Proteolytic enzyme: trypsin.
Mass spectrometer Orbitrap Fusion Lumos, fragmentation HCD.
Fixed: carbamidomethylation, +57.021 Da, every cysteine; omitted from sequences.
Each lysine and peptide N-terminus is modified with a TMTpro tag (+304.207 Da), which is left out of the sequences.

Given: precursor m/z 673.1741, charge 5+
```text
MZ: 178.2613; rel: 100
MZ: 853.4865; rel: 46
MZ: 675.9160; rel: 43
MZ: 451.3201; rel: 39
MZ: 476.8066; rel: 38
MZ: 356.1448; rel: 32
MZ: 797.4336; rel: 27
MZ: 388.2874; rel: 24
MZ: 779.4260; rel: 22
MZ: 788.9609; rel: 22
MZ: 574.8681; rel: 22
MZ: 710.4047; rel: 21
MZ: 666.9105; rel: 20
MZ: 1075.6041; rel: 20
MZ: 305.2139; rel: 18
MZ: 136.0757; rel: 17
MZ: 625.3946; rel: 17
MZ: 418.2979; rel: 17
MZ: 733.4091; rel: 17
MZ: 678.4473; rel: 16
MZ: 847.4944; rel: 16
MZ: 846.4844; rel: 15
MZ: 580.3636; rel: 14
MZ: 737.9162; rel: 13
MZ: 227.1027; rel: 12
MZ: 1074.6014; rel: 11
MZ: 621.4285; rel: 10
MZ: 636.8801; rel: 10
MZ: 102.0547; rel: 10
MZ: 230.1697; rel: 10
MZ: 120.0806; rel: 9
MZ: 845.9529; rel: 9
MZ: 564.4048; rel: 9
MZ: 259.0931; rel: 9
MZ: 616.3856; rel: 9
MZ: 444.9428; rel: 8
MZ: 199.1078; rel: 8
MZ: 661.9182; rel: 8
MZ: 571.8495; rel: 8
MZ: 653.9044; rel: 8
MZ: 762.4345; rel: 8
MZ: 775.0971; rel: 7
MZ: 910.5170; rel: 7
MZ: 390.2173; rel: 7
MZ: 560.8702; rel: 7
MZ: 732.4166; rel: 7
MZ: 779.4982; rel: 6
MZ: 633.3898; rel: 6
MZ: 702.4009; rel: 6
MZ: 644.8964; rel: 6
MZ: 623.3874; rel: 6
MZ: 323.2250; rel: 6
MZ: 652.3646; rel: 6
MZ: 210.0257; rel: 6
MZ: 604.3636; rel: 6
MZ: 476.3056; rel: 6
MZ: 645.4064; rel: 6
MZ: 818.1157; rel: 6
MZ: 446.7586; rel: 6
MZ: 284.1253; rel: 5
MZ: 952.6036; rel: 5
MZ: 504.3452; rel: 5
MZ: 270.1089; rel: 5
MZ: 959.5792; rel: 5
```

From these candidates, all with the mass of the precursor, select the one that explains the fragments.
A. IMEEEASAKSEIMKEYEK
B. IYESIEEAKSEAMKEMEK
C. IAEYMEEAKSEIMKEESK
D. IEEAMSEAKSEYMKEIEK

B (IYESIEEAKSEAMKEMEK). The matched b and y ions number 3 for A, 12 for B, 2 for C and 3 for D.

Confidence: confident, 99%
Peaks accounted for: imm. E = 102.0547 | imm. Y = 136.0757 | cleaved tag = 305.2139 | b(1) = 418.2979 | y(1) = 451.3201 | y(2) = 580.3636 | EAK internal = 633.3898 | y(5)^2 = 636.8801 | y(6)^2 = 702.4009 | b(3) = 710.4047 | y(7)^2 = 737.9162 | EEAK internal = 762.4345 | y(12)^3 = 775.0971 | b(4)-H2O = 779.4260 | b(4) = 797.4336 | y(13)^3 = 818.1157 | y(9)^2 = 845.9529 | b(5) = 910.5170